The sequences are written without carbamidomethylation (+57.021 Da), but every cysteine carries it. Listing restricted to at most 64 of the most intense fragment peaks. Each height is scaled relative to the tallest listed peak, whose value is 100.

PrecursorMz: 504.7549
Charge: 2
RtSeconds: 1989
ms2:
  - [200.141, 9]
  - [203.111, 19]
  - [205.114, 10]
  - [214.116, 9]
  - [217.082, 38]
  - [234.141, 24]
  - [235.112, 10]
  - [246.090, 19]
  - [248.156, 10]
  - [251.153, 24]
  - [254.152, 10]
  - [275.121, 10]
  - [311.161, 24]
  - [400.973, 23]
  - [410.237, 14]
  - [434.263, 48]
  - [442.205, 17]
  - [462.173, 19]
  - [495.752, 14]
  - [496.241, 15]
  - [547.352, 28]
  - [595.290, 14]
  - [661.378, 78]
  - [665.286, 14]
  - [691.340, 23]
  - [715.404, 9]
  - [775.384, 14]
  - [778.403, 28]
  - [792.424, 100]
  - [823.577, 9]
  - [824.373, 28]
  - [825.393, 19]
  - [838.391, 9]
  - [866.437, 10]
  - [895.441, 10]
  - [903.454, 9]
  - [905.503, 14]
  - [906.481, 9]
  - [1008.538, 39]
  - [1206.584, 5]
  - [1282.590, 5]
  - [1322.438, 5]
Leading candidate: DTMNITVSK
Conf.: 99%
Elemental formula: C41H73N11O16S
Share of listed intensity explained: 45%
Cleavages seen: 5 of 8
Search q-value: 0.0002
Precursor neutral mass: 1007.495 Da
Order taken from the database: D1-T2, T6-V7, S8-K9
Assignments: 792.424 = y7, 661.378 = y6, 434.263 = y4, 217.082 = b2, 547.352 = y5, 234.141 = y2, 462.173 = b4, 246.090 = int MN, 496.241 = p-NH3(2+), 495.752 = p-H2O(2+)

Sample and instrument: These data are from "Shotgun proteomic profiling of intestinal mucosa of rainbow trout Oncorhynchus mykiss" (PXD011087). The biological source of the sample is Oncorhynchus mykiss. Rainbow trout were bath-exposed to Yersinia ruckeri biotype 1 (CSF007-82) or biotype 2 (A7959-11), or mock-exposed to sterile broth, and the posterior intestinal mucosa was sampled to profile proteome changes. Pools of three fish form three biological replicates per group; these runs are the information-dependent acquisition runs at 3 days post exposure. The proteins were cleaved with trypsin. MS/MS acquired on TripleTOF 5600.